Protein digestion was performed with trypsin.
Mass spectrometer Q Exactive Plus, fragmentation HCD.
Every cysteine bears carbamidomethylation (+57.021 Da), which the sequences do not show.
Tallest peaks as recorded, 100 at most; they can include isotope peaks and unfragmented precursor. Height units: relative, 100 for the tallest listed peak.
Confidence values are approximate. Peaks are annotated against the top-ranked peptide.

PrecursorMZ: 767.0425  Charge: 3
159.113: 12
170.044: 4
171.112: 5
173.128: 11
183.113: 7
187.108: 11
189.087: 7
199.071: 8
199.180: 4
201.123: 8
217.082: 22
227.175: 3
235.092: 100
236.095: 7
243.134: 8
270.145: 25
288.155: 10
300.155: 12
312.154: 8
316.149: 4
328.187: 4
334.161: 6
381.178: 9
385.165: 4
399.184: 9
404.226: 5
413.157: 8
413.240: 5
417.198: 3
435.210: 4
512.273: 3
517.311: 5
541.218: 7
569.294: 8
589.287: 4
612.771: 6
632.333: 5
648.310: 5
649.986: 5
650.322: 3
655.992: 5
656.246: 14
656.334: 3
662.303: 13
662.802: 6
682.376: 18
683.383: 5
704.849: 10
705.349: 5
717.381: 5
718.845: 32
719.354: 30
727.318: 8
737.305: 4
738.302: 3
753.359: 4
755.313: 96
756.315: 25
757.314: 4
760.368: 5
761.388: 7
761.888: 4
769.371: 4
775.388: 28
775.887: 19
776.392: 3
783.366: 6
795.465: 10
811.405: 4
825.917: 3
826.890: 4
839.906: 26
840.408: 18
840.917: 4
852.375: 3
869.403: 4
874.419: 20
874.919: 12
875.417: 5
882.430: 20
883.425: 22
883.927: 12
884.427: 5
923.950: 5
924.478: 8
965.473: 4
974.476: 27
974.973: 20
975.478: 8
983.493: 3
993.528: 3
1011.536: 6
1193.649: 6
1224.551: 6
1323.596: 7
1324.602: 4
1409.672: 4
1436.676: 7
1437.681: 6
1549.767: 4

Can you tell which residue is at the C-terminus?
Glutamate [E].

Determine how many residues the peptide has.
Residue count: 21.

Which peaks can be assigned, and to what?
159.113 (SV-CO internal), 173.128 (VT-CO internal), 183.113 (VT-H2O internal), 187.108 (SV internal), 199.180 (II-CO internal), 201.123 (VT internal), 217.082 (y(2)-H2O), 227.175 (II internal), 235.092 (y(2)), 236.095 (y(2) isotope), 243.134 (IE internal), 270.145 (SVT-H2O internal), 288.155 (SVT internal), 312.154 (DVP internal), 316.149 (y(3)-H2O), 328.187 (DVI internal), 334.161 (y(3)), 385.165 (a(4)), 413.157 (b(4)), 417.198 (y(4)-H2O), 435.210 (y(4)), 541.218 (b(5)), 569.294 (PKEDV internal), 612.771 (b(11) 2+), 656.246 (b(6)), 662.303 (b(12) 2+), 662.802 (b(12) 2+ isotope), 682.376 (PKEDVI internal), 683.383 (PKEDVI internal isotope), 718.845 (b(13) 2+), 727.318 (a(7)), 737.305 (b(7)-H2O), 738.302 (b(7)-H2O isotope), 755.313 (b(7)), 756.315 (b(7) isotope), 757.314 (b(7) 2nd isotope), 775.388 (b(14) 2+), 775.887 (b(14) 2+ isotope), 776.392 (b(14) 2+ 2nd isotope), 839.906 (b(15) 2+), 840.408 (b(15) 2+ isotope), 840.917 (b(15) 2+ 2nd isotope), 852.375 (b(8)), 874.419 (b(16)-H2O 2+), 874.919 (b(16)-H2O 2+ isotope), 875.417 (b(16)-H2O 2+ 2nd isotope), 883.425 (b(16) 2+), 883.927 (b(16) 2+ isotope), 884.427 (b(16) 2+ 2nd isotope), 923.950 (b(17)-H2O 2+), 974.476 (b(18)-H2O 2+), 974.973 (b(18)-H2O 2+ isotope), 975.478 (b(18)-H2O 2+ 2nd isotope), 983.493 (b(18) 2+), 1323.596 (b(12)), 1324.602 (b(12) isotope), 1436.676 (b(13)), 1437.681 (b(13) isotope), 1549.767 (b(14))

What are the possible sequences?
SGMHQDVPKEDVIIESVTVSE - 99%

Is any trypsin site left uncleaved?
Uncut after K9; total 1.

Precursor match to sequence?
Against the calculated m/z of 767.0423, the error is +0.3 ppm.

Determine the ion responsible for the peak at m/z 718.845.
Peak m/z 718.845 -> b(13) 2+: the first 13 residues (SGMHQDVPKEDVI), charge 2+.